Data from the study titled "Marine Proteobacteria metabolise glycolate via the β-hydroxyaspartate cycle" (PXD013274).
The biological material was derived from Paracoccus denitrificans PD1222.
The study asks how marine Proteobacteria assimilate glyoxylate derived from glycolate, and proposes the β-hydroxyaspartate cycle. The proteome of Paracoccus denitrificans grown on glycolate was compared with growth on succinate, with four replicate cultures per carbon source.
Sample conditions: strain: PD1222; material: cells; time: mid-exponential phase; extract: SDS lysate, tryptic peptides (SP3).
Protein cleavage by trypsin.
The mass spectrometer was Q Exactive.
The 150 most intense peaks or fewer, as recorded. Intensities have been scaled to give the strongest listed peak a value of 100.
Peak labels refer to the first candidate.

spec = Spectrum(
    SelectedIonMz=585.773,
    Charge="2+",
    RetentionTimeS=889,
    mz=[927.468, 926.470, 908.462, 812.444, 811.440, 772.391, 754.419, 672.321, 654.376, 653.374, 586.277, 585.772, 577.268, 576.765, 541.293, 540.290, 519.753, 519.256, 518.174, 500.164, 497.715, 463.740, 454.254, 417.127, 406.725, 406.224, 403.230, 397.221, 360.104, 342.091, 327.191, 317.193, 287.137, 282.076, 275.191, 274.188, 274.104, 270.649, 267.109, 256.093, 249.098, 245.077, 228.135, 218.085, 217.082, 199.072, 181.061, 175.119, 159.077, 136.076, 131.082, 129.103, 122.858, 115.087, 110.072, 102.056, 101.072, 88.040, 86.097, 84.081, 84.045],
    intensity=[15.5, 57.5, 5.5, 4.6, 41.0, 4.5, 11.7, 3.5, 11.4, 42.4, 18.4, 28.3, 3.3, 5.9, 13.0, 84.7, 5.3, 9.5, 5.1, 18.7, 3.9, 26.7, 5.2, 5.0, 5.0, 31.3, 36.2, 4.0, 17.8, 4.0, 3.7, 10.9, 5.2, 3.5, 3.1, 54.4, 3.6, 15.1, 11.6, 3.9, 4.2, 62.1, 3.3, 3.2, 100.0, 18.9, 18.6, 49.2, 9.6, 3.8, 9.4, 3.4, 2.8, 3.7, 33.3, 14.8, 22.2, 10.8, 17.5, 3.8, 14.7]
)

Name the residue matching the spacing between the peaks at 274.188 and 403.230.
The gap comes to 129.042. The residue that fits is glutamate (E), residue mass 129.043.

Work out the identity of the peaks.
84.045 E-H2O immonium, 86.097 L/I immonium, 88.040 a1, 102.056 E immonium, 110.072 H immonium, 131.082 internal GT-CO, 159.077 internal GT, 175.119 y1, 217.082 a2, 218.085 a2 M+1, 245.077 b2, 249.098 internal HE-H2O, 256.093 internal DGT-H2O, 267.109 internal HE, 274.104 internal DGT, 274.188 y2, 275.191 y2 M+1, 327.191 y5++, 342.091 b3-H2O, 360.104 b3, 397.221 y7-H2O++, 403.230 y3, 406.224 y7++, 406.725 y7++ M+1, 417.127 b4, 463.740 y8++, 500.164 b5-H2O, 518.174 b5, 519.256 y9-H2O++, 519.753 y9-H2O++ M+1, 540.290 y4, 541.293 y4 M+1, 576.765 precursor-H2O++, 577.268 precursor-H2O++ M+1, 585.772 precursor++, 586.277 precursor++ M+1, 653.374 y5, 654.376 y5 M+1, 754.419 y6, 811.440 y7, 812.444 y7 M+1, 908.462 y8-H2O, 926.470 y8, 927.468 y8 M+1

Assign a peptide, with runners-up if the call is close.
1) DEDGTIHEVR [almost certain]

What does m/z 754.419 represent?
Ion: y6. m/z: 754.419. Corresponds to the last 6 residues (TIHEVR), charge 1+.

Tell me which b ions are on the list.
b2, b3, b4 and b5.